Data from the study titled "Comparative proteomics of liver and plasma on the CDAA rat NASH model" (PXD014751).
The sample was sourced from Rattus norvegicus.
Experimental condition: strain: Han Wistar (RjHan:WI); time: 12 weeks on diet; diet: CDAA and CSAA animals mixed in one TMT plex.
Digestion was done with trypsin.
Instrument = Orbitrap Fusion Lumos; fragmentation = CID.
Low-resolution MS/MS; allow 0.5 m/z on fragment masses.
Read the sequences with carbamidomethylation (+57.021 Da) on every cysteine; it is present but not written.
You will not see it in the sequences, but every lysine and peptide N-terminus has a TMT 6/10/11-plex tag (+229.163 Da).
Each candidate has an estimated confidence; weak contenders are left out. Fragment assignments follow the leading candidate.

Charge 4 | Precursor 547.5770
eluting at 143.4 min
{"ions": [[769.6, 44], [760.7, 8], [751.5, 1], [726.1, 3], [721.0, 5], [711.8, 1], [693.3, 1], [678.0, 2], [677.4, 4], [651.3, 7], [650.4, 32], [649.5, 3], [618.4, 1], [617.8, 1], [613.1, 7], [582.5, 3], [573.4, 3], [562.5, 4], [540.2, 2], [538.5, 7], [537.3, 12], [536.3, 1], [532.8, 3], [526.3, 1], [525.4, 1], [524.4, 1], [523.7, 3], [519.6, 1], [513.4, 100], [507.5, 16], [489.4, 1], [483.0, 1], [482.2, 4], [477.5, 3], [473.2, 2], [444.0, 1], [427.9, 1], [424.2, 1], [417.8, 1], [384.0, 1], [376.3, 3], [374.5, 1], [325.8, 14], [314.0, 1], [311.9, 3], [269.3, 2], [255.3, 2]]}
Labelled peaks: y1 +K at 376.3 | y6(2+) at 477.5 | y8(2+) +VA at 562.5 | y9(2+) +T at 613.1 | y10(2+) +E at 677.4 | y11(2+) +S at 721.0 | y12(2+) +P at 769.6 | y12(3+) at 513.4 | b3 +HGL at 537.3 | b4 +L at 650.4 | b4(2+) at 325.8 | b8(2+) at 532.8 | b9(2+) +V at 582.5 | y12-18(2+) at 760.7 | y12-18(3+) at 507.5 | b9-18(2+) at 573.4 | b4 M+1 at 651.3
Shortlist: {"HGLLPSETVAVVEHIK": "99%"}
Modifications: only the fixed ones; Elemental formula: C94[13C]8H169N23[15N]2O27; Mass error: -1.8 ppm; Intensity explained: 83%; Backbone bonds with an ion: 9 of 15; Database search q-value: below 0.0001; Protein match: Pyridoxal phosphate homeostasis protein (Plpbp, A0ABK0LN13); Organism: Rattus norvegicus; Measured neutral mass: 2186.279 Da; Order not fixed by the main ion series: H1-L3, V11-I15